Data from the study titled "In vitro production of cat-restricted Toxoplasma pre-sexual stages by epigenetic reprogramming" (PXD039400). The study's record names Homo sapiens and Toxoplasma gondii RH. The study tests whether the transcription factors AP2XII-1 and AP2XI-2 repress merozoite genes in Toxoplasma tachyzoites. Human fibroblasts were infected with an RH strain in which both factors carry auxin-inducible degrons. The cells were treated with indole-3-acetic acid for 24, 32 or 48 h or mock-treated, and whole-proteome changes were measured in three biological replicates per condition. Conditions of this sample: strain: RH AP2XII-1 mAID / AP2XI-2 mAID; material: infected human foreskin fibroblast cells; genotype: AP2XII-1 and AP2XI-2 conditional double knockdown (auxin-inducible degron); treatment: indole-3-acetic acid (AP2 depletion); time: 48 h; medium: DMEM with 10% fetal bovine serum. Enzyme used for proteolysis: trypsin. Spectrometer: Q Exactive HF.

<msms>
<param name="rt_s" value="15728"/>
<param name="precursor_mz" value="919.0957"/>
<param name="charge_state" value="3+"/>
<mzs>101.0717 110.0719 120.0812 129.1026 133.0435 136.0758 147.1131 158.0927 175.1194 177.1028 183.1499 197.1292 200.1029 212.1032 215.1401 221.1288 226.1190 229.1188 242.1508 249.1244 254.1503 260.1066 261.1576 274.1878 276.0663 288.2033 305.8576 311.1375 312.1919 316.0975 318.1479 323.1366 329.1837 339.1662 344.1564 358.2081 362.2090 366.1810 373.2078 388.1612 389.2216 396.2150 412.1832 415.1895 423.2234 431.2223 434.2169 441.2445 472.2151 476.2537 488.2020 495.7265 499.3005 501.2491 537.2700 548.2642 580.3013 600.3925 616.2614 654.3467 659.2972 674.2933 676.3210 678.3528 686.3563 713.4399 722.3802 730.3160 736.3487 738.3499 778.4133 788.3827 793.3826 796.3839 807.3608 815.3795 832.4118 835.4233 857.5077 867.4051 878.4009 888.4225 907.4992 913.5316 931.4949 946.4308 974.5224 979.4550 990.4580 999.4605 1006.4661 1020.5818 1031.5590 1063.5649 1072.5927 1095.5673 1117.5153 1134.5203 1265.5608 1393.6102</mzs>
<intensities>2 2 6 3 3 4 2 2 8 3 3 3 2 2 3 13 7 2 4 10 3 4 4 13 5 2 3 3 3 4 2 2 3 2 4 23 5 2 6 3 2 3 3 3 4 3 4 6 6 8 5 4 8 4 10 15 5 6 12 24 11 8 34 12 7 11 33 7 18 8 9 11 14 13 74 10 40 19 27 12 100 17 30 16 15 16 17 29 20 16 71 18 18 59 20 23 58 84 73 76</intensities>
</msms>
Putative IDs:
#1 TFLNPQMMQASLQMQQAMQNMQR, 99%
Chemical formula: C113H187N35O35S5
Monoisotopic mass: 2754.2532 Da
Precursor error: +4.4 ppm
Matched intensity: 48%
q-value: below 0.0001
From protein: Ubiquitin family protein (BN1205_064130, B6KDY1)
Residues: 223-245
Species: Toxoplasma gondii
Measured neutral mass: 2754.265 Da
Order not shown by the fragments: T1-F2, P5-M7, M8-L12, M21-Q22
Fragment matches: 878.4009 (y7) | 1134.5203 (y9) | 1393.6102 (y11) | 807.3608 (y6) | 1265.5608 (y10) | 1006.4661 (y8) | 832.4118 (b7) | 676.3210 (y5) | 946.4308 (b8-NH3) | 548.2642 (y4) | 221.1288 (a2) | 616.2614 (int PQMMQ) | 659.2972 (y5-NH3) | 815.3795 (b7-NH3) | 249.1244 (b2) | 476.2537 (b4) | 175.1194 (y1) | 226.1190 (int PQ) | 120.0812 (Imm-F) | 362.2090 (b3) | 488.2020 (int PQMM) | 242.1508 (int LQ) | 501.2491 (int LQMQ) | 434.2169 (y3) | 260.1066 (int QM) | 329.1837 (int SLQ) | 200.1029 (int QA) | 101.0717 (Imm-Q) | 212.1032 (int NP) | 158.0927 (y1-NH3)